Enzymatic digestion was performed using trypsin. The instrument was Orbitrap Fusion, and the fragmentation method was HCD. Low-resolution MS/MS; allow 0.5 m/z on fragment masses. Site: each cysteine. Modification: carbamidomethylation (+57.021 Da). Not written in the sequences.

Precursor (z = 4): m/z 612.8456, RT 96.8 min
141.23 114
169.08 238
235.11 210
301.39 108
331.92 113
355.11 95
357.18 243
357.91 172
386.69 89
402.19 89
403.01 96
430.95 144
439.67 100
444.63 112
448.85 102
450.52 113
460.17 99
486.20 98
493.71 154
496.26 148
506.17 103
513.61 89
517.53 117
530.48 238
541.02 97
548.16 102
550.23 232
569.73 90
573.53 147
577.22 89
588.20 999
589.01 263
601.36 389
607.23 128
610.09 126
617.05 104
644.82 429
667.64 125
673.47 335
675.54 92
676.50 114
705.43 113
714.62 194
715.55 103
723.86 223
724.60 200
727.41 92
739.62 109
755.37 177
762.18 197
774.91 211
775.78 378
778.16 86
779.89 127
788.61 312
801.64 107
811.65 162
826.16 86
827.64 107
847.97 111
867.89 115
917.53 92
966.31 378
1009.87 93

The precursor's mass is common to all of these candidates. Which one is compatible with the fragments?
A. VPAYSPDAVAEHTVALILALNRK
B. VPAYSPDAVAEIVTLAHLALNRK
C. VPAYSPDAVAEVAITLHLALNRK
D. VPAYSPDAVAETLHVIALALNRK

Selected: A, VPAYSPDAVAEHTVALILALNRK. Matched fragment ions of the b and y series: 24 for A, 20 for B, 20 for C and 21 for D.

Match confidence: almost certain
Fragment annotation:
m/z 169.08: a2
m/z 301.39: y5(2+)
m/z 357.91: y6(2+)
m/z 530.48: y4
m/z 601.36: y5
m/z 644.82: y18(3+)
m/z 673.47: y19(3+)
m/z 714.62: y6
m/z 715.55: y6 M+1
m/z 739.62: y13(2+)
m/z 774.91: y14(2+)
m/z 811.65: b16(2+)
m/z 827.64: y7
m/z 917.53: y17(2+)
m/z 966.31: y18(2+)
m/z 1009.87: y19(2+)